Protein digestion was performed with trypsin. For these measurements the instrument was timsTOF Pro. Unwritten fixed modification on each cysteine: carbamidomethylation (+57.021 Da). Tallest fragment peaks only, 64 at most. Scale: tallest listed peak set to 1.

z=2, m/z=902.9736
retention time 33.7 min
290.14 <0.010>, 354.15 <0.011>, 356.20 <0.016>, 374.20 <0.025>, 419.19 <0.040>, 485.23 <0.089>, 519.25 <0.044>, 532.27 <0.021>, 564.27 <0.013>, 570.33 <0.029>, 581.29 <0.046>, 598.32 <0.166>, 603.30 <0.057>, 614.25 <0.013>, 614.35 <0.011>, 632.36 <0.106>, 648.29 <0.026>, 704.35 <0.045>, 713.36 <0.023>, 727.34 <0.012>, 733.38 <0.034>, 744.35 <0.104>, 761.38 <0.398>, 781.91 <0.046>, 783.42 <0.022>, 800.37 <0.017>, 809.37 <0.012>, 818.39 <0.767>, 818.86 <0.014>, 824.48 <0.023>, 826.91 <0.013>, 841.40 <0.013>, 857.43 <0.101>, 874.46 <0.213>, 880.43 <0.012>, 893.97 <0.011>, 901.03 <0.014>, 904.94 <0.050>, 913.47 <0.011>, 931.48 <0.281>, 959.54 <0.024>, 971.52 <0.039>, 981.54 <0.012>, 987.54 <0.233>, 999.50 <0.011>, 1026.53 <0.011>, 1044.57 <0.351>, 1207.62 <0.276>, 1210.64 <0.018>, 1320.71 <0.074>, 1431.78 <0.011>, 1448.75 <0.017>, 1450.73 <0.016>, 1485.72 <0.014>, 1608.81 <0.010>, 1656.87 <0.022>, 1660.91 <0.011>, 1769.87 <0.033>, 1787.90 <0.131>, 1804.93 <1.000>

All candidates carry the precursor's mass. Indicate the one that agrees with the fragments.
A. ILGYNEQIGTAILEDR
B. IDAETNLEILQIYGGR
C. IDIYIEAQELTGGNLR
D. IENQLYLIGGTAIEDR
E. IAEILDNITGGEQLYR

Answer: D

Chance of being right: 99%
Interpreted peaks:
419.19	y3
485.23	b4
519.25	int(NQLY)
532.27	y4
570.33	a5
581.29	b5-NH3
598.32	b5
603.30	y5
704.35	y6
744.35	b6-NH3
761.38	b6
781.91	y14++
800.37	y8-H2O
818.39	y8
857.43	b7-NH3
874.46	b7
893.97	precursor-H2O++
913.47	y9-H2O
931.48	y9
987.54	b8
1044.57	b9
1207.62	y11
1320.71	y12
1448.75	y13
1804.93	precursor